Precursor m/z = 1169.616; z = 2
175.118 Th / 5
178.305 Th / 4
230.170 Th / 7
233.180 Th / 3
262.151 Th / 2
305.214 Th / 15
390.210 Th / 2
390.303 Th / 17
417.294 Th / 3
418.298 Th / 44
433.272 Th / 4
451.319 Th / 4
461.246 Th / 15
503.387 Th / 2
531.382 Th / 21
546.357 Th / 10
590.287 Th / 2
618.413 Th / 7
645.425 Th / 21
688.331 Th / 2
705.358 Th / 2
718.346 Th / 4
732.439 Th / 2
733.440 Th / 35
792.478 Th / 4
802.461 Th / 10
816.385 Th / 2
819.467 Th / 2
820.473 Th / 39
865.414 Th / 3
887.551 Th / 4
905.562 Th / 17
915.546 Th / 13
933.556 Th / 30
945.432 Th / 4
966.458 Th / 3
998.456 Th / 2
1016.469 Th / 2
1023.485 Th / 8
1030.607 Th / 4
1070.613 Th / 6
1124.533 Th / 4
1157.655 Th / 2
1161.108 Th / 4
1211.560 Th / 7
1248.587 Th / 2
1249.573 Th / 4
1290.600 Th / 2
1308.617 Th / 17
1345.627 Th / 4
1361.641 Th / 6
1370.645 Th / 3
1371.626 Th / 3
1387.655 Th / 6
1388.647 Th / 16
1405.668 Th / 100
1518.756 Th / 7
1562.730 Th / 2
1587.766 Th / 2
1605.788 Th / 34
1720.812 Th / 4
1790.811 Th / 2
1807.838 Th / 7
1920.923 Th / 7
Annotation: 175.118: y1+ +R, 262.151: y2+ +S, 390.210: y3+ +Q, 461.246: y4+ +A, 590.287: y5+ +E, 718.346: y6+ +Q, 865.414: y7+ +F, 966.458: y8+ +T, 1023.485: y9+ +G, 1124.533: y10+ +T, 1211.560: y11+ +S, 1308.617: y12+ +P, 1405.668: y13+ +P, 1518.756: y14+ +L, 1605.788: y15+ +S, 1720.812: y16+ +D, 1807.838: y17+ +S, 1920.923: y18+ +L, 418.298: b1+ +[+304.2071]-L, 531.382: b2+ +L, 618.413: b3+ +S, 733.440: b4+ +D, 820.473: b5+ +S, 933.556: b6+ +L, 1030.607: b7+ +P, 1290.600: y12-H2O+, 1387.655: y13-H2O+, 1388.647: y13-NH3+, 1587.766: y15-H2O+, 1790.811: y17-NH3+, 802.461: b5-H2O+, 915.546: b6-H2O+, 390.303: a1+, 503.387: a2+, 792.478: a5+, 905.562: a6+, 1161.108: precursor-NH3++, 305.214: tag ion
Call: [+304.2071]-LLSDSLPPSTGTFQEAQSR, probability 99%
Modified residues: a TMTpro tag on the N-terminus | Chemical formula: C95[13C]7H165N25[15N]2O35 | Calculated mass: 2337.2137 Da | Backbone bonds with an ion: 18 of 18 | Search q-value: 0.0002 | Source protein: Talin-1 (Tln1, P26039) | Taxon: Mus musculus | Neutral mass: 2337.217 Da | Residues whose order the peaks leave open: none

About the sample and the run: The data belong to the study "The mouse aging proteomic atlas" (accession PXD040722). Material from Mus musculus was analysed. Sample conditions: strain: C57BL/6J; genotype: wild type; mixed in run: ages 6, 15, 24 and 30 months. Digestion of the proteins employed trypsin. MS used: Orbitrap Fusion Lumos.